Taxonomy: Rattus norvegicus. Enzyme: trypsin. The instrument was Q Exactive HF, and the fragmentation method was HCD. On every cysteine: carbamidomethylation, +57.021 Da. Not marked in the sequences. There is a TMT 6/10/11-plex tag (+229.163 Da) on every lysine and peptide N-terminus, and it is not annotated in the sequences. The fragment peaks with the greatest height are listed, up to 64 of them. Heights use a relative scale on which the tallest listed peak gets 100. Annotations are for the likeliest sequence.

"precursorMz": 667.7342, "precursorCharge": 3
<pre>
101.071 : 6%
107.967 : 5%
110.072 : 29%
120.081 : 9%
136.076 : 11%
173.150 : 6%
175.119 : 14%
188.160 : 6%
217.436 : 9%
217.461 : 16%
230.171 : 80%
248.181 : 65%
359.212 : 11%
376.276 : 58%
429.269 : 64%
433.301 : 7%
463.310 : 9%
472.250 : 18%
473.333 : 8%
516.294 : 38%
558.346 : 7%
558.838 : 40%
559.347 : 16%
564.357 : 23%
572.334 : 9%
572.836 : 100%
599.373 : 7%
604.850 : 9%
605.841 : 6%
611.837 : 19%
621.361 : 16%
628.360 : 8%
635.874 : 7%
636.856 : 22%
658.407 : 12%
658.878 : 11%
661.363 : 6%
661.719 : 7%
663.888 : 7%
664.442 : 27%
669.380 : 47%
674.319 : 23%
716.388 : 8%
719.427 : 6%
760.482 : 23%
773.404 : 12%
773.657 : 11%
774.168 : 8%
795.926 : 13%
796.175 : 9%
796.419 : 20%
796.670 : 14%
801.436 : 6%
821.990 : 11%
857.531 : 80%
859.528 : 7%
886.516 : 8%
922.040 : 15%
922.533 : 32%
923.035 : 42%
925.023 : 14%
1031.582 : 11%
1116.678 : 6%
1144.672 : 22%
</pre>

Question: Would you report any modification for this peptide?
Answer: No, none.

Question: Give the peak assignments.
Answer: y1 (376.276); y2 (463.310); y3 (564.357); y5 (760.482); y6 (857.531); y6(2+) (429.269); y8(2+) (664.442); y11(2+) (821.990); b1 (359.212); b4 (674.319); b5 (1031.582); b5(2+) (516.294); b6 (1144.672); b6(2+) (572.836); b7(2+) (621.361); b9(2+) (719.427); whole tag (230.171)

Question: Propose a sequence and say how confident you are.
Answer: EAEDKIPPVTSK 0.99

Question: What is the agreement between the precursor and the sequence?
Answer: The m/z should be 667.7327 in theory, so the error is +2.3 ppm.